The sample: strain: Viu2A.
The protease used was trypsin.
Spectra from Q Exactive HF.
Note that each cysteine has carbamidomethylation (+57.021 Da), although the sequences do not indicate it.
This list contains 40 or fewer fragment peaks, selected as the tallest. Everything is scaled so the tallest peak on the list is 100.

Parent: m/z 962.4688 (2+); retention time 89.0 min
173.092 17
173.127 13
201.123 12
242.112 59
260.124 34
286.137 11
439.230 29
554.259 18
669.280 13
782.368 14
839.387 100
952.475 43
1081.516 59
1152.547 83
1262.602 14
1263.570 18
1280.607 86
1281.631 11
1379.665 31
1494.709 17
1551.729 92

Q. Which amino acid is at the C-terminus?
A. R (arginine).

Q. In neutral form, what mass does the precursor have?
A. The value is 1922.923 Da, the product of (m/z − 1.00728) and 2.

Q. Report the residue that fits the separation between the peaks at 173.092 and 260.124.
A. The interval measures 87.032 and matches serine (S), residue mass 87.032.

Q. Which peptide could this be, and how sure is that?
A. {"TASIGDVQAEIGIDDYTR": "99%"}

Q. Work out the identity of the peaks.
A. 173.092 [b2]; 173.127 [internal SI-28]; 201.123 [internal SI]; 242.112 [b3-18]; 260.124 [b3]; 439.230 [y3]; 554.259 [y4]; 669.280 [y5]; 782.368 [y6]; 839.387 [y7]; 952.475 [y8]; 1081.516 [y9]; 1152.547 [y10]; 1262.602 [y11-18]; 1263.570 [y11-17]; 1280.607 [y11]; 1379.665 [y12]; 1494.709 [y13]; 1551.729 [y14]

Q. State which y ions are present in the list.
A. y3, y4, y5, y6, y7, y8, y9, y10, y11, y12, y13 and y14.

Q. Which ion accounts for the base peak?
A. m/z 839.387 = y7; the last 7 residues (GIDDYTR), charge 1+.

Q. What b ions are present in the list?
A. b2 and b3.

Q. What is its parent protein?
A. 3-isopropylmalate dehydratase small subunit (leuD, A0ACD4B1Q0, Microbacterium maritypicum), residues 143 to 160.